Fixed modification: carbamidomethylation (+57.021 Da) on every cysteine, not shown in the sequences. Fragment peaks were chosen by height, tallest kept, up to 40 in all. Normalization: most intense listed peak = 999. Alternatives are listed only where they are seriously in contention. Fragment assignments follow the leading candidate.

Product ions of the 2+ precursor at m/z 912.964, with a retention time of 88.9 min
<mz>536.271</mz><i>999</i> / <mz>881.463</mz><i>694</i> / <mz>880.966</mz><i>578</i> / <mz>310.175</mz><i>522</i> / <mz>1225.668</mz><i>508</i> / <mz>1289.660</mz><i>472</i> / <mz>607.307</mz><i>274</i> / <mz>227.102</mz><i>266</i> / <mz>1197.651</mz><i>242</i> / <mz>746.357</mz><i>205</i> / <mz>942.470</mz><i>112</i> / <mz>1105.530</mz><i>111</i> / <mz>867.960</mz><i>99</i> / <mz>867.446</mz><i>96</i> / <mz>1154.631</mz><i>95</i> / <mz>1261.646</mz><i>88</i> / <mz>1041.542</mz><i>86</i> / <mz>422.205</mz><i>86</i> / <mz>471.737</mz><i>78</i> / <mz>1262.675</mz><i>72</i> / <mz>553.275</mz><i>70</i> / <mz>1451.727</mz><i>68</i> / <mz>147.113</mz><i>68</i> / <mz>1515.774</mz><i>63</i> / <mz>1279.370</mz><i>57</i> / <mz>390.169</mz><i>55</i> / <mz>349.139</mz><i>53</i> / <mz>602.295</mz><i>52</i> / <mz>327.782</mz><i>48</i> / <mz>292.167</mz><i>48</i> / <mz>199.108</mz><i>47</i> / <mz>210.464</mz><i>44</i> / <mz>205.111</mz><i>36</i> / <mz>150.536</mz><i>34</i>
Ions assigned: 147.113 -> y1; 199.108 -> int. PE-CO; 227.102 -> int. PE; 292.167 -> y2-H2O; 310.175 -> y2; 422.205 -> b7++; 471.737 -> b8++; 536.271 -> y4; 553.275 -> b9++; 607.307 -> y5; 746.357 -> b6; 880.966 -> parent-CH4SO++; 881.463 -> parent-CH4SO++ iso1; 942.470 -> b8; 1041.542 -> b9-CH4SO; 1105.530 -> b9; 1289.660 -> b11
Candidate: M(ox)REEIAPVYLAPEYK
ID confidence: high
Formula: C83H129N19O25S
Calculated mass: 1823.9128 Da
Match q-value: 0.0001
Source protein: Acetyl-CoA acyltransferase (B9G79_09880, A0A1Z3N8S5)
Location: 232-246
Taxon: Bdellovibrio bacteriovorus
Observed mass: 1823.913 Da

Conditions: Conditions of this sample: organism: Bdellovibrio bacteriovorus; material: cells; extract: whole cell extract; method: Q Exactive, HCD, 120 min gradient. The proteins were cleaved with trypsin. Acquired with HCD fragmentation.